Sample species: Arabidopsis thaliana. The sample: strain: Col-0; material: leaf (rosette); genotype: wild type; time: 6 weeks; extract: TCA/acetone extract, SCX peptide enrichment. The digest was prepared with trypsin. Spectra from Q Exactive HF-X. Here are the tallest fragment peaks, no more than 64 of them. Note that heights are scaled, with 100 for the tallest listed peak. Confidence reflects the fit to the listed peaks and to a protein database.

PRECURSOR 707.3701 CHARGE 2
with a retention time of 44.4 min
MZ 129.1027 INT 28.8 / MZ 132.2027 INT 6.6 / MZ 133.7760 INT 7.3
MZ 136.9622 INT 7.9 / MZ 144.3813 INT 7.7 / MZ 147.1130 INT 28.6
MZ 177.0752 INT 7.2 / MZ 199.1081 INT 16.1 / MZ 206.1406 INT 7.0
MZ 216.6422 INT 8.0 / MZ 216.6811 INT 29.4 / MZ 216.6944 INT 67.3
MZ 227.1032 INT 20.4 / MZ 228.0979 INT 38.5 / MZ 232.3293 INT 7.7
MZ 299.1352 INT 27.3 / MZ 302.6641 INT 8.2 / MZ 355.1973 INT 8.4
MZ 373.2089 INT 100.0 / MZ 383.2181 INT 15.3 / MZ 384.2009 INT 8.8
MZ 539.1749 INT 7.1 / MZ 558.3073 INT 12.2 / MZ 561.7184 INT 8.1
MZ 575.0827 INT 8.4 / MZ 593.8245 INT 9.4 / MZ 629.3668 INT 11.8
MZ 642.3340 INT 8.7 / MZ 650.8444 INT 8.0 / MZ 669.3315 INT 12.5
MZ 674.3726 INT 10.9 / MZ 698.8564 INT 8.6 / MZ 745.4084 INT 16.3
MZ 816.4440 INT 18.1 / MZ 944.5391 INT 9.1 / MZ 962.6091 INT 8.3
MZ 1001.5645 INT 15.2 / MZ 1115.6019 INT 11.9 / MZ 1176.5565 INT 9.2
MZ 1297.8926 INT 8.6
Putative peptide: [Acetyl]-ANANGKAATSLPEK
Certainty: very high
Alternative assignments: none in contention
Mods: acetylation on the N-terminus | Molecular formula: C59H100N18O22 | Calculated mass: 1412.7260 Da | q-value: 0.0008 | Protein: Alpha-glucan phosphorylase 2, cytosolic (PHS2, Q9SD76) | Position in protein: 2-15 | Residues whose order the peaks leave open: T9-L11, P12-E13
Explained peaks:
- y3, 373.2089
- b2, 228.0979
- y1-H2O, 129.1027
- y1, 147.1130
- b3, 299.1352
- int(PE), 227.1032
- y8, 816.4440
- y7, 745.4084
- int(PE-CO), 199.1081
- y10, 1001.5645
- b7, 669.3315
- y11++, 558.3073
- y11, 1115.6019
- y6, 674.3726
- y12++, 593.8245
- y9, 944.5391
- y13-NH3++, 642.3340
- parent-NH3++, 698.8564
- y3-H2O, 355.1973
- y13++, 650.8444